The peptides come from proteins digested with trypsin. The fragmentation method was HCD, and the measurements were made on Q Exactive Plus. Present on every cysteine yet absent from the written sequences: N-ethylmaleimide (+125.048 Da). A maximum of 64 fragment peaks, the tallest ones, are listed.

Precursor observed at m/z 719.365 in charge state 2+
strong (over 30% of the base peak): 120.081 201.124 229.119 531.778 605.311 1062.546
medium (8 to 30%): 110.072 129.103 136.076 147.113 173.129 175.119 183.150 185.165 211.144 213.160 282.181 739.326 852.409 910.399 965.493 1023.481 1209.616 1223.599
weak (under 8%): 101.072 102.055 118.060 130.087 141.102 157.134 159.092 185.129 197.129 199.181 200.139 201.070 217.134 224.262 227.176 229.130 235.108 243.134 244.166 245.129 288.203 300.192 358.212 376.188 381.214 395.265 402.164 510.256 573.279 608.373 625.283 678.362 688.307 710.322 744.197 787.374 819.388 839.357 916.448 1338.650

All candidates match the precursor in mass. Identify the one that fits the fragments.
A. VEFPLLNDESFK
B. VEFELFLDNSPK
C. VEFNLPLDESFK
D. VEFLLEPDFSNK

Choose A, VEFPLLNDESFK.

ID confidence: high, 99%
Explained peaks: 229.119: b2 | 1062.546: y9 | 120.081: Imm-F | 531.778: y9++ | 605.311: y10++ | 201.124: a2 | 852.409: y7 | 129.103: y1-H2O | 965.493: y8 | 739.326: y6 | 1209.616: y10 | 147.113: y1 | 183.150: PL-CO internal | 211.144: PL internal | 376.188: b3 | 245.129: FP internal | 102.055: Imm-E | 217.134: FP-CO internal | 130.087: y1-NH3 | 358.212: FPL internal | 510.256: y4 | 199.181: LL-CO internal | 227.176: LL internal | 625.283: y5 | 381.214: y3 | 235.108: SF internal | 1338.650: y11